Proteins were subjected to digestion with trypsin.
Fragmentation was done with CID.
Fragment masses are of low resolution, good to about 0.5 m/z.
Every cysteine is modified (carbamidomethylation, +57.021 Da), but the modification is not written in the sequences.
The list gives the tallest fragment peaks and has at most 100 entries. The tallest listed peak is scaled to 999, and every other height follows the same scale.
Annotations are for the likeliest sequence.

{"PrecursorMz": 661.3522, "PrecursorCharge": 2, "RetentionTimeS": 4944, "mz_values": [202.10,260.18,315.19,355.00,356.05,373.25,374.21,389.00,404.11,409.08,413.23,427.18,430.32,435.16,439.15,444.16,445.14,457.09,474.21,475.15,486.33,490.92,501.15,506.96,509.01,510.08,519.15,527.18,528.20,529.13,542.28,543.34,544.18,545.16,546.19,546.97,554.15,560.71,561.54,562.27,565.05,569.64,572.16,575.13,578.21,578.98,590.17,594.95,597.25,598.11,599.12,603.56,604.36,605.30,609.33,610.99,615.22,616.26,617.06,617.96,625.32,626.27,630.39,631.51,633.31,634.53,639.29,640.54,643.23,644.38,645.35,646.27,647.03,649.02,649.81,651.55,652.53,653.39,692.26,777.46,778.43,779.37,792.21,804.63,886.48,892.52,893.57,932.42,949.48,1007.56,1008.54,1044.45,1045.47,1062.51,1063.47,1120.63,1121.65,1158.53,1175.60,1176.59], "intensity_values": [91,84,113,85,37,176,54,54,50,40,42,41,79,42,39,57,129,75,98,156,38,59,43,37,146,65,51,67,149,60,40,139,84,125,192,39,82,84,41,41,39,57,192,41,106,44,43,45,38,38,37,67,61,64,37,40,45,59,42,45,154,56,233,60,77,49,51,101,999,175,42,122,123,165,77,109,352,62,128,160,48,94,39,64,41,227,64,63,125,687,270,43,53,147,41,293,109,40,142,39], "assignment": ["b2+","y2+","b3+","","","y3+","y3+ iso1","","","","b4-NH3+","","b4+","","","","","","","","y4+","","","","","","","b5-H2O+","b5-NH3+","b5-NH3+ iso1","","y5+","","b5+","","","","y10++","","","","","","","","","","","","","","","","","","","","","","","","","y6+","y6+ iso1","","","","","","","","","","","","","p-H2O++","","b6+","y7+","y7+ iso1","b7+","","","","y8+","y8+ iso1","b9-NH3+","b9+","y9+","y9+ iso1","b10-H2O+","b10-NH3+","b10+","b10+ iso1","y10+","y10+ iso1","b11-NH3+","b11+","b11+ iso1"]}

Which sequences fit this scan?
SNIDDFSGLIIK, 99%

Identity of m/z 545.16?
m/z: 545.16 | Ion: b5+ | Description: the first 5 residues (SNIDD), charge 1+

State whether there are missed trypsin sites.
Count: 0.